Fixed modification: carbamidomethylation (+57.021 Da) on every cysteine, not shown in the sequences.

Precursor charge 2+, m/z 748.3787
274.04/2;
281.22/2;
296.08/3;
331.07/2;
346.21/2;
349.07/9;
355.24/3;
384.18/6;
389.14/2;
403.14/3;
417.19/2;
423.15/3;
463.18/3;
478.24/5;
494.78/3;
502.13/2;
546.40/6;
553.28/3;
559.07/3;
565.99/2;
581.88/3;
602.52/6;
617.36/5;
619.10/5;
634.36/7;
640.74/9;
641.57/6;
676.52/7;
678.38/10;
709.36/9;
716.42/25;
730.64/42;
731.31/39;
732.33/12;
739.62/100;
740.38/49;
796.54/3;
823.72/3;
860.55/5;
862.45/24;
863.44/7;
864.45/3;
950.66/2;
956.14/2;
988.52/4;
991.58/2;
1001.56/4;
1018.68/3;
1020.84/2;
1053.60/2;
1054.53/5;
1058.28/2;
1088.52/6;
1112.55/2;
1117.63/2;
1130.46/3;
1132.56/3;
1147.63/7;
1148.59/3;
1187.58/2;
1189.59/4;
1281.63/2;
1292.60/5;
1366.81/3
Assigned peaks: y3 349.07 | y6 678.38 | y8 862.45 | y10²⁺ 553.28 | b5 634.36 | b6 731.31 | b10 1147.63 | y10-NH3 1088.52 | y11-NH3 1187.58 | b2-H2O 274.04 | b5-NH3 617.36 | prec-H2O²⁺ 739.62 | b6 13C 732.33 | y8 13C 863.44 | b10 13C 1148.59
Leading candidate: QYVSRPSSLESSR (99%)
Elemental formula: C62H102N20O23
Mass error: +0.1 ppm
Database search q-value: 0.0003
From protein: Protein Daple (CCDC88C, Q9P219)
Protein positions: 1565-1577
Precursor neutral mass: 1494.743 Da
Residues whose order the peaks leave open: Q1-V3, S4-R5, S8-E10, S11-R13

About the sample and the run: The specimen is from Homo sapiens. The sample: strain: MCF-7; material: cells; extract: immunoprecipitate, in-gel trypsin digest. Proteolysis: trypsin. Fragment m/z values are accurate only to about 0.5.